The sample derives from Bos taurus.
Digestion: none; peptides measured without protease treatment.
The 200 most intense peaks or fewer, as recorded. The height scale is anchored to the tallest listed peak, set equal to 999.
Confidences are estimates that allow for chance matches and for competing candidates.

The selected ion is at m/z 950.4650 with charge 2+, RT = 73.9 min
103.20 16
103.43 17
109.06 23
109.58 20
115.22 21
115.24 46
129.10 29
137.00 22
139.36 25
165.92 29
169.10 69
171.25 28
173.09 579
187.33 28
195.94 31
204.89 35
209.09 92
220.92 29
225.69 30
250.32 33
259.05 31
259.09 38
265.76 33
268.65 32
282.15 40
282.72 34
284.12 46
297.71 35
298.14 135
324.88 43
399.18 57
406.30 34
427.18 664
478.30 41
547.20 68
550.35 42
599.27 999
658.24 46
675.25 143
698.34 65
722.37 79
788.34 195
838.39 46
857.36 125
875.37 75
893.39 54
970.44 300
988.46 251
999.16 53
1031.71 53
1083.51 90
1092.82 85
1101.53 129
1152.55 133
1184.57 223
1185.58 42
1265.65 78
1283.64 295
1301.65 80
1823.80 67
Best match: TDSDQQISILTVPAEEPG
Confidence: very strong, 99%
Mods: none
Chemical formula: C80H130N20O33
Monoisotopic mass: 1898.9109 Da
Intensity explained: 73%
Backbone bonds with an ion: 9 of 17
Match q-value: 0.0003
Source protein: Rab proteins geranylgeranyltransferase component A (CHM, F1MS24)
Position in protein: 466-483
Species: Bos taurus
Residues the ladder does not order: T1-Q5, P13-E16, P17-G18
Marked peaks: 169.10 [PA internal] | 173.09 [y2+] | 259.09 [EE internal] | 284.12 [y3-H2O+] | 298.14 [PAE internal] | 427.18 [PAEE internal] | 547.20 [b5+] | 599.27 [y6+] | 658.24 [b6-NH3+] | 675.25 [b6+] | 698.34 [y7+] | 788.34 [b7+] | 857.36 [b8-H2O+] | 875.37 [b8+] | 970.44 [b9-H2O+] | 988.46 [b9+] | 1101.53 [b10+] | 1184.57 [b11-H2O+] | 1185.58 [b11-H2O+ M+1] | 1283.64 [b12-H2O+] | 1301.65 [b12+]